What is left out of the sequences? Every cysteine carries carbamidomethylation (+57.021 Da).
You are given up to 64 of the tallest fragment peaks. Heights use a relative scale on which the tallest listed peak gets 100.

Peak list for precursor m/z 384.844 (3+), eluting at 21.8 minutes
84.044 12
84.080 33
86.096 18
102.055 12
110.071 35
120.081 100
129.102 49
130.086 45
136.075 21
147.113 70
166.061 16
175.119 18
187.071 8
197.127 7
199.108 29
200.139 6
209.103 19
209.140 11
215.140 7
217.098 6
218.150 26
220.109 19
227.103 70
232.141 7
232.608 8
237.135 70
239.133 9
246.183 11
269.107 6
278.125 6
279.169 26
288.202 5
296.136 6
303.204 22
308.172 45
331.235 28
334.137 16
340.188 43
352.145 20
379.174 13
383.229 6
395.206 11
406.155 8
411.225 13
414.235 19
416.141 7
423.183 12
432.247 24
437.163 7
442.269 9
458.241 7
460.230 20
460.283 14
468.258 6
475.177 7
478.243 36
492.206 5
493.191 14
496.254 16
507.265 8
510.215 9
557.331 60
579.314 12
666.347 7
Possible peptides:
1) MM(+15.99)HASFEGVK	60%
2) M(+15.99)MHASFEGVK	40%
Localization is not certain.
From protein: Peroxiredoxin PRX3 (PRX3, A0A125YZK4) | Location: 266-275
Fragment ions, assuming the first:
- y1, 147.113
- y2, 246.183
- y3, 303.204
- y4, 432.247
- y5, 579.314
- y6, 666.347
- b3, 416.141
- y1-18, 129.102
- y1-17, 130.086
- y4-18, 414.235
- b4-64, 423.183
- b5-64, 510.215
- b6-18^2+, 352.145
- precursor-17^3+, 379.174
- HAS-18 internal, 278.125
- HAS internal, 296.136
- immonium E-18, 84.044
- immonium K-17, 84.080
- immonium E, 102.055
- immonium H, 110.071
- immonium F, 120.081
Likely interfering peptide: VHASTVPELAK (3+), giving y2 218.150, b2 237.135, b3 308.172, y3 331.235, b4 395.206, b5 496.254, y5 557.331

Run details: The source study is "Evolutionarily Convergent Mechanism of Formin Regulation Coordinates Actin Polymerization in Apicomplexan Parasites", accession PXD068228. Source organism: Toxoplasma gondii ME49. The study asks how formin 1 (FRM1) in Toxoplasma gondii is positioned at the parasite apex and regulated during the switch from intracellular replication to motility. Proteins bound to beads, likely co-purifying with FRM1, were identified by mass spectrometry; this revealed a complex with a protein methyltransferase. Recorded for this sample: strain: ME49; extract: in-gel tryptic digest. Proteins were proteolysed with trypsin. Instrument | Orbitrap Eclipse.